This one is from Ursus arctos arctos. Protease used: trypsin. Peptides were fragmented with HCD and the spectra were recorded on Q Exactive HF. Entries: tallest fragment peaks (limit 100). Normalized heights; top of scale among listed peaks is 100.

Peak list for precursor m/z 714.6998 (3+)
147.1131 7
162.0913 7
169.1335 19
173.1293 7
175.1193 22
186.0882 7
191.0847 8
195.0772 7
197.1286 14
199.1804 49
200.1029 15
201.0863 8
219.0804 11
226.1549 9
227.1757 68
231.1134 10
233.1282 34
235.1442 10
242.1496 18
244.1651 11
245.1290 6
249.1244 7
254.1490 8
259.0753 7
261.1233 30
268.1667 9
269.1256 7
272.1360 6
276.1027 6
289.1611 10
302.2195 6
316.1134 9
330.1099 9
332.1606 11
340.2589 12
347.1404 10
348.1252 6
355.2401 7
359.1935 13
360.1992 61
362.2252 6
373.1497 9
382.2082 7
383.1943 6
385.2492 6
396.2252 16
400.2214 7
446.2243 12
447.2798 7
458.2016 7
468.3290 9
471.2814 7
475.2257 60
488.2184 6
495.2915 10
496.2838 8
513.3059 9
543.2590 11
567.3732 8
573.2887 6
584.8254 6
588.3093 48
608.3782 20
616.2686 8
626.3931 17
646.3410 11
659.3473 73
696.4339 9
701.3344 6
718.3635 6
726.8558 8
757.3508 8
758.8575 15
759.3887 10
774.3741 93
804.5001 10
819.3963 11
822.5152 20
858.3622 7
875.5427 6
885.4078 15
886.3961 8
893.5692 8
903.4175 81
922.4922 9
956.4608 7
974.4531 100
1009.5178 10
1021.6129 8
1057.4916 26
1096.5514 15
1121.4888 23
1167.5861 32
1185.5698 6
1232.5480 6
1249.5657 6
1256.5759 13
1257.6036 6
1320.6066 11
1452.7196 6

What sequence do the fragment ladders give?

The precursor sits at m/z 714.6998 with charge 3+, so the neutral mass is 2141.078 Da.

y ladder (C-terminus first), start = water + proton (19.018):
y1 175.1193: +156.1015 = R
y2 289.1611: +114.0418 = N
y3 360.1992: +71.0381 = A
y4 475.2257: +115.0265 = D
y5 588.3093: +113.0836 = L/I
y6 659.3473: +71.0380 = A
y7 774.3741: +115.0268 = D
y8 903.4175: +129.0434 = E
y9 974.4531: +71.0356 = A
y10 1121.4888: +147.0357 = M(+15.99)
What is left from the last y ion to MH+: 1020.60 = a stretch that the mass alone does not identify

The b series is read from the N-terminus and starts from a proton (1.007):
b2 227.1757: +226.1684 = maybe L/I + L/I
b3 340.2589: +113.0832 = L/I
b? 626.3931: +286.1342 = a stretch that the mass alone does not identify
b? 822.5152: +196.1221 = a gap that may be P + V (this step gives no order)
b? 1021.6129: +199.0977 = a gap that may be A + Q (this step gives no order)

So far the sequence reads (226.1684 Da)L(286.1342 Da)(196.1221 Da)(199.0977 Da)M[Oxidation]AEDALDANR, with masses in place of the unread parts. Mass does not tell L from I, so L stands for either.

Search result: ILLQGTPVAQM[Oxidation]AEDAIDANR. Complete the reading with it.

IL accounts for the 226.1684 gap (calc. 226.168).
QGT accounts for the 286.1342 gap (calc. 286.128).
PV accounts for the 196.1221 gap (calc. 196.121).
AQ accounts for the 199.0977 gap (calc. 199.096).
Peptide mass: 2141.079 Da (calculated).

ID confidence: very strong
Annotation: {"PV-CO internal": 169.13, "y1": 175.12, "QG internal": 186.09, "M[Oxidation]A-CO internal": 191.08, "PV internal": 197.13, "a2": 199.18, "AQ internal": 200.10, "AE internal": 201.09, "M[Oxidation]A internal": 219.08, "b2": 227.18, "LQ internal": 242.15, "PVA internal": 268.17, "y2-NH3": 272.14, "QM[Oxidation] internal": 276.10, "y2": 289.16, "AED internal": 316.11, "M[Oxidation]AE-H2O internal": 330.11, "b3": 340.26, "AQM[Oxidation] internal": 347.14, "M[Oxidation]AE internal": 348.13, "y3": 360.20, "PVAQ internal": 396.23, "LQGT internal": 400.22, "y4-NH3": 458.20, "y4": 475.23, "PVAQM[Oxidation] internal": 543.26, "y5": 588.31, "b6-H2O": 608.38, "y11-H2O++": 616.27, "b6": 626.39, "y6": 659.35, "y14-CH4SO++": 726.86, "y7-NH3": 757.35, "y14++": 758.86, "y7": 774.37, "b8-H2O": 804.50, "b8": 822.52, "b9-H2O": 875.54, "y8-H2O": 885.41, "y8-NH3": 886.40, "y8": 903.42, "y9": 974.45, "b10": 1021.61, "y10-CH4SO": 1057.49, "y10": 1121.49}